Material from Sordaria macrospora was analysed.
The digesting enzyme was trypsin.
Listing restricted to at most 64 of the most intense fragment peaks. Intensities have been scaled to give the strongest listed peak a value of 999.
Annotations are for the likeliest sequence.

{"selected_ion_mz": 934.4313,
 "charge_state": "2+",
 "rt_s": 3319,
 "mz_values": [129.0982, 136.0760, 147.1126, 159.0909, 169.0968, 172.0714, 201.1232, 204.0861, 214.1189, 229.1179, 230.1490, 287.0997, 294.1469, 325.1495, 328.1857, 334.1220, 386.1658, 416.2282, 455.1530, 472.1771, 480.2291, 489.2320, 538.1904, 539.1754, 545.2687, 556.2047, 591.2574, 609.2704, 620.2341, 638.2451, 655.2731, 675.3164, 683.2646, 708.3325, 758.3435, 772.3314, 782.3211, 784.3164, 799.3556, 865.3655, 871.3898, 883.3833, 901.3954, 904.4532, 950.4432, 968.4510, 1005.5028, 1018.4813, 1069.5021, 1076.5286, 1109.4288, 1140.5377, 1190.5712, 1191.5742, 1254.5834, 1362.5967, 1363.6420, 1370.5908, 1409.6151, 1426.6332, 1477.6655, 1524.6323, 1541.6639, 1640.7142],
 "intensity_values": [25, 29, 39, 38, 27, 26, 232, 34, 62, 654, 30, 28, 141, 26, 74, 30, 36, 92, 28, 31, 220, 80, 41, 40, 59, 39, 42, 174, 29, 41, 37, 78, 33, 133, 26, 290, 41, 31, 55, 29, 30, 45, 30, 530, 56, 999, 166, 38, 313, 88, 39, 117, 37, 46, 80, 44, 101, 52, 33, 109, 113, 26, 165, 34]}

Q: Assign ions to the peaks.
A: imm. Y 136.0760, y1 147.1126, imm. W 159.0909, internal-NG 172.0714, a2 201.1232, internal-VN 214.1189, b2 229.1179, y2-CH4SO 230.1490, internal-NGD 287.0997, y2 294.1469, b3 328.1857, internal-WM(+15.99) 334.1220, internal-VNGD 386.1658, y3-CH4SO 416.2282, y3 480.2291, internal-PVYE 489.2320, y4-CH4SO 545.2687, y4-H2O 591.2574, y4 609.2704, internal-PVYEW 675.3164, y5-CH4SO 708.3325, y5 772.3314, b8-NH3 782.3211, b8 799.3556, b9-NH3 883.3833, y7-CH4SO 904.4532, y7-H2O 950.4432, y7 968.4510, y8-CH4SO 1005.5028, y8 1069.5021, y9 1140.5377, y10 1254.5834, y12-NH3 1409.6151, y12 1426.6332

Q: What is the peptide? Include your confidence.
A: VEVNGDNATPVYEWM(+15.99)K - 99%

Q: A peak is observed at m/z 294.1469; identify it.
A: The peak at m/z 294.1469 is assigned to y2, which represents the last 2 residues (MK), charge 1+.

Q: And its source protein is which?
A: Glutathione peroxidase (SMACR_06594, A0A8S8ZXK0), residues 159 to 174.